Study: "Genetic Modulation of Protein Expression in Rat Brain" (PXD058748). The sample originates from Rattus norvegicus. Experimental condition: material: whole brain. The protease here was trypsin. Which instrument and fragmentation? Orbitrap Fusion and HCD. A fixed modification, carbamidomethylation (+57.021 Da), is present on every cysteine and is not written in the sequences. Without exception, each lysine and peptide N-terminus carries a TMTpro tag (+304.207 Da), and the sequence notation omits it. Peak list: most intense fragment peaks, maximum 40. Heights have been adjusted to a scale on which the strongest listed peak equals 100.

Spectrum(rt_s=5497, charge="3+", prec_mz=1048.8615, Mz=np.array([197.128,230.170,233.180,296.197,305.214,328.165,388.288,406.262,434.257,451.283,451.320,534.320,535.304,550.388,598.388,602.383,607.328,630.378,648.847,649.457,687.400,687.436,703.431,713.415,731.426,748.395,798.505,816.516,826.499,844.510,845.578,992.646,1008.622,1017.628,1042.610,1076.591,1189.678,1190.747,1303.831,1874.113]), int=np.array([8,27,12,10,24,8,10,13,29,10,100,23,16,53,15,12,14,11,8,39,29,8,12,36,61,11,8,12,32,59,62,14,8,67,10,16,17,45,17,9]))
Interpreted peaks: y1 +K at 451.320 | y2 +F at 598.388 | y3 +D at 713.415 | b1 +T at 406.262 | b8 at 1076.591 | b9²⁺ +H at 607.328 | b4-H2O at 687.436 | intact tag at 305.214
Likeliest peptide: TVLSANADHMAQIEGLM[Oxidation]DDVDFK 0.50; TVLSANADHM[Oxidation]AQIEGLMDDVDFK 0.40
Protein: Hypoxia up-regulated protein 1 (Hyou1, Q63617)
Species: Rattus norvegicus
Neutral mass: 3143.563 Da